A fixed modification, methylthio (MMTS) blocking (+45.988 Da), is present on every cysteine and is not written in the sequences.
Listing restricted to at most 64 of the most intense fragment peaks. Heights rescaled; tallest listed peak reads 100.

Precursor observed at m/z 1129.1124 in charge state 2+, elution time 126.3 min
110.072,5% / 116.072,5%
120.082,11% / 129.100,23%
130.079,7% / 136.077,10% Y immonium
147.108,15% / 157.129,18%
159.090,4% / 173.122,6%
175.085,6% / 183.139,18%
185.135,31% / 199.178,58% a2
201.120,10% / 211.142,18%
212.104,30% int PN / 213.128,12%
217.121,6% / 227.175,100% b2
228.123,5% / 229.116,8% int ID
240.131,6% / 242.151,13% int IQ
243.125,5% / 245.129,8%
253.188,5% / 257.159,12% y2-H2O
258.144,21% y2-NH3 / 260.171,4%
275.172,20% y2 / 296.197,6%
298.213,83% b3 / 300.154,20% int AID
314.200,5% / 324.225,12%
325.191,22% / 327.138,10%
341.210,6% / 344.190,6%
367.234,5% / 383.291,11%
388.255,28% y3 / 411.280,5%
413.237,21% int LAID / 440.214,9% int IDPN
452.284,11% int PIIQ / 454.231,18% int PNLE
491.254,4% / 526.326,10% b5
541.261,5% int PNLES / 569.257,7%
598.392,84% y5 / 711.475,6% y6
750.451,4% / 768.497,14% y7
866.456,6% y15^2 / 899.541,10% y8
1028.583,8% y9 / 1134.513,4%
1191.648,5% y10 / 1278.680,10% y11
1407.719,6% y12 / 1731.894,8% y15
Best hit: ILAIDPNLESYEMGLPIIQK (99%)
Mods: none
Theoretical neutral mass: 2256.2076 Da
Precursor error: +1.2 ppm
Explained intensity: 66%
Cleavages seen: 13 of 19
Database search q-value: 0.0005
From protein: caffeoyl-CoA O-methyltransferase (M0ZQV9)
Order not shown by the fragments: I4-D5, P6-L8, P16-I17, Q19-K20

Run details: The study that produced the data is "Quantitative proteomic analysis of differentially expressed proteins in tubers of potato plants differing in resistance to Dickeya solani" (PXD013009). Taxonomy: Solanum tuberosum. The sample: material: tuber tissue. The digestion used trypsin. Spectra from Q Exactive.